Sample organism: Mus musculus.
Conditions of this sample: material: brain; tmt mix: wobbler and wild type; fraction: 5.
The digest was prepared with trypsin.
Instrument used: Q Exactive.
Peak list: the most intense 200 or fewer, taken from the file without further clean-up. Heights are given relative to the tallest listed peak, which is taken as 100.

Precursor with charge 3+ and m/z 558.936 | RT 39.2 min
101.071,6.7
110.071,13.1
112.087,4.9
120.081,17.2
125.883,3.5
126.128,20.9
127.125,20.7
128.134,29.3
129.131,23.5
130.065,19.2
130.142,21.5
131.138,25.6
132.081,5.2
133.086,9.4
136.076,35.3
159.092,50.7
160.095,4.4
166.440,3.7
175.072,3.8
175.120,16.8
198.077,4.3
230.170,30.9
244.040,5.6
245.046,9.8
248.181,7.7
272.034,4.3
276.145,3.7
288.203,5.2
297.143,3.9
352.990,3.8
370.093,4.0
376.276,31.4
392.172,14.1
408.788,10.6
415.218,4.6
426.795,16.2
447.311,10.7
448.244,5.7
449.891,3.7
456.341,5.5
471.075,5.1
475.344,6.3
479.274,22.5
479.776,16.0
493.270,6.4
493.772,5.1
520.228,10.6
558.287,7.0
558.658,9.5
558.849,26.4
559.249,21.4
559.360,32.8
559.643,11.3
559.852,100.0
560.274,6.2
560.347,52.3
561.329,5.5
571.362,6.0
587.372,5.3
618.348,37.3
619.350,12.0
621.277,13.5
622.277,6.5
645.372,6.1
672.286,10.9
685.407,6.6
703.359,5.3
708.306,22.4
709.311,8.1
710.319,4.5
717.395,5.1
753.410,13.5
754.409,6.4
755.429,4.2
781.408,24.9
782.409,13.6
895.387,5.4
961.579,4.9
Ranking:
  [TMT6plex]-SMLGYWSTQGC[Carbamidomethyl]R	confident, 99%
Mods: a TMT 6/10/11-plex tag on the N-terminus and carbamidomethylation on C11; Molecular formula: C69[13C]4H112N19[15N]O21S2; Share of listed intensity explained: 43%; Bonds covered: 9 of 11; Protein's organism: Mus musculus; Neutral mass: 1673.786 Da
Explained peaks: 159.092: imm. W; 618.348: b4; 136.076: imm. Y; 230.170: intact tag; 128.134: reporter; 131.138: reporter; 781.408: b5; 129.131: reporter; 708.306: y6; 130.142: reporter; 126.128: reporter; 127.125: reporter; 175.120: y1; 392.172: y3; 782.409: b5 13C; 621.277: y5; 619.350: b4 13C; 520.228: y4; 709.311: y6 13C; 101.071: imm. Q; 622.277: y5 13C; 448.244: b2; 561.329: b3; 112.087: imm. R-17; 710.319: y6 13C2; 160.095: imm. W 13C